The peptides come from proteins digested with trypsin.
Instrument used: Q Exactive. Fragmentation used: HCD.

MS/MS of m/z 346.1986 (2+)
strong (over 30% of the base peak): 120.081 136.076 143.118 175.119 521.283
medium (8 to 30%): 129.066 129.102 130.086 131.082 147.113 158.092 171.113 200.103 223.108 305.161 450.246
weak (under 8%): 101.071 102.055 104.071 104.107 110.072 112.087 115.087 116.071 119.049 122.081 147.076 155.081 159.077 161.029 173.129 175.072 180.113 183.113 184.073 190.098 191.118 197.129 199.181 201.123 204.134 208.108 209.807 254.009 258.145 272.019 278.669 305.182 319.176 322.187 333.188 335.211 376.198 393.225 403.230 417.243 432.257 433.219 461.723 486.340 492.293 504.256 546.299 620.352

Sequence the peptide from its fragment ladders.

The precursor's neutral mass is 690.383 Da, given m/z 346.1986 and charge 2+.

The y ladder begins at 19.018 (water plus a proton) and is read from the C-terminus:
y1 175.119: +156.101 = R
y2 322.187: +147.068 = F
y3 393.225: +71.038 = A
y4 450.246: +57.021 = G
y5 521.283: +71.037 = A
y6 620.352: +99.069 = V
Last y ion to MH+: 71.04 = A

Spectrum assigned to AVAGAFR (calc. 690.381 Da).

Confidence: 0.99
What each peak is: 175.12 y1 +R | 322.19 y2 +F | 393.23 y3 +A | 450.25 y4 +G | 521.28 y5 +A | 620.35 y6 +V | 171.11 b2 +AV | 158.09 y1-NH3 | 305.16 y2-NH3 | 376.20 y3-NH3 | 433.22 y4-NH3 | 504.26 y5-NH3 | 143.12 a2 | 101.07 int AG-CO | 129.07 int AG | 200.10 int AGA | 112.09 imm(R-NH3) | 120.08 imm(F)